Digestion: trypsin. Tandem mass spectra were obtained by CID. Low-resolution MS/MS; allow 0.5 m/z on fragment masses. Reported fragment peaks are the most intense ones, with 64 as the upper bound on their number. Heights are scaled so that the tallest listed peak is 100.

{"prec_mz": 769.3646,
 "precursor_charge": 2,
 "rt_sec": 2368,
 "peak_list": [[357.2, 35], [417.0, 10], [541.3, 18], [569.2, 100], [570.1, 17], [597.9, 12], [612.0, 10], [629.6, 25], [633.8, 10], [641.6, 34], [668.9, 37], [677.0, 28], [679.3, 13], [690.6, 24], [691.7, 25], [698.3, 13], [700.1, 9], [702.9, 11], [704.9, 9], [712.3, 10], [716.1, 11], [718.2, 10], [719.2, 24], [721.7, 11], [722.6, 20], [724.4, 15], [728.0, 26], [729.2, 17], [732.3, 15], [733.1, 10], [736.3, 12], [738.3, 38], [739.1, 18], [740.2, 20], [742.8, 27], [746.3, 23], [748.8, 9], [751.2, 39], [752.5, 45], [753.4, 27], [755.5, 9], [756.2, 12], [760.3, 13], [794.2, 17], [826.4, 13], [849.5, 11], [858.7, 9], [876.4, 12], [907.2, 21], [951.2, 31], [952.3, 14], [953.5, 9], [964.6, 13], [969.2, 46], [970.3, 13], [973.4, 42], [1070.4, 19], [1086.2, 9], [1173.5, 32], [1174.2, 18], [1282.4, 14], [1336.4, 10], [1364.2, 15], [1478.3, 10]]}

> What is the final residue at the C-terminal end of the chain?
Residue: lysine (K).

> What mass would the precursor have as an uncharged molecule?
Multiplying (m/z − 1.00728) by 2 gives a neutral mass of 1536.715 Da.

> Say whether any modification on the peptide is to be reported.
Yes, oxidation on M6.

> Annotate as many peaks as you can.
569.2 = y5, 969.2 = b8, 973.4 = y8, 668.9 = y11^2, 1173.5 = y10, 951.2 = b8-18, 570.1 = y5 iso1, 826.4 = y7, 970.3 = b8 iso1, 760.3 = precursor-18^2, 698.3 = y6, 1336.4 = y11, 712.3 = b6, 1086.2 = y9

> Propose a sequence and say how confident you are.
1. SNYSIM(ox)QEPPEVK (confident, 99%)

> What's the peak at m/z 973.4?
m/z: 973.4 | Ion: y8 | Description: the last 8 residues (MQEPPEVK), charge 1+